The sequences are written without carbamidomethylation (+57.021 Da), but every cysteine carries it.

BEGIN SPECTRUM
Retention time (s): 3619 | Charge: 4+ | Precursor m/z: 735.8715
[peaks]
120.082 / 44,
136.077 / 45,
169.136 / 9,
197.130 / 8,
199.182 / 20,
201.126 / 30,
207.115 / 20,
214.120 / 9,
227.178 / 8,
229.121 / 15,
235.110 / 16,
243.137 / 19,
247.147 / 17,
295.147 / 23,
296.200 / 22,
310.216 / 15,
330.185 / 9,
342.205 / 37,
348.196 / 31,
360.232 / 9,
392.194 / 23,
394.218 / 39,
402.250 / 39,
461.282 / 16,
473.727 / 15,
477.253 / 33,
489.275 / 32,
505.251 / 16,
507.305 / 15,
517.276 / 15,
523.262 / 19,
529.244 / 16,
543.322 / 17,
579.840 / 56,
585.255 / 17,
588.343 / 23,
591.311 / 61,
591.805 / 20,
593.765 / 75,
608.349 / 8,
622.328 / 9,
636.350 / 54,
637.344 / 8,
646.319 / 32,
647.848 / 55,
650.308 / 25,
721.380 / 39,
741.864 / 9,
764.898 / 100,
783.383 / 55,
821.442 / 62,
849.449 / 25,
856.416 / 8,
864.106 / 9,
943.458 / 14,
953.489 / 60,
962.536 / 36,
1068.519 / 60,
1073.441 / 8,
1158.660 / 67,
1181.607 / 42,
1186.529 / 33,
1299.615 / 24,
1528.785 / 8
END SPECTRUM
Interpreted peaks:
imm(F)	120.08
imm(Y)	136.08
internal-LL-CO	199.18
internal-LS	201.13
internal-SF-CO	207.12
internal-LL	227.18
internal-LD	229.12
internal-SF	235.11
internal-EL	243.14
internal-LSF-H2O	330.19
internal-LLD	342.21
internal-LSF	348.20
y6^2	392.19
y3	402.25
internal-LLSF	461.28
y8^2	477.25
internal-FLLD	489.28
y4	517.28
b9^2	529.24
b10-NH3^2	585.26
y10^2	591.31
b10^2	593.77
y5	646.32
y11^2	647.85
b11^2	650.31
y12^2	721.38
y13^2	764.90
y6	783.38
y14^2	821.44
y8	953.49
y9	1068.52
y10	1181.61
b10	1186.53
b11	1299.62
y13	1528.79
Top candidate: LGYQQHDSQELLSFLLDGLHEDLNR (prob. 99%)
Precursor mass error: +5.3 ppm; Matched intensity: 67%; Bonds covered: 13 of 24; Protein match: Ubiquitin carboxyl-terminal hydrolase 11 (USP11, P51784); Protein positions: 394-418; Species: Homo sapiens; Order taken from the database: L1-Q9, G18-L19, L23-R25

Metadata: The sample analysed here came from Homo sapiens. Peptides were fragmented with HCD.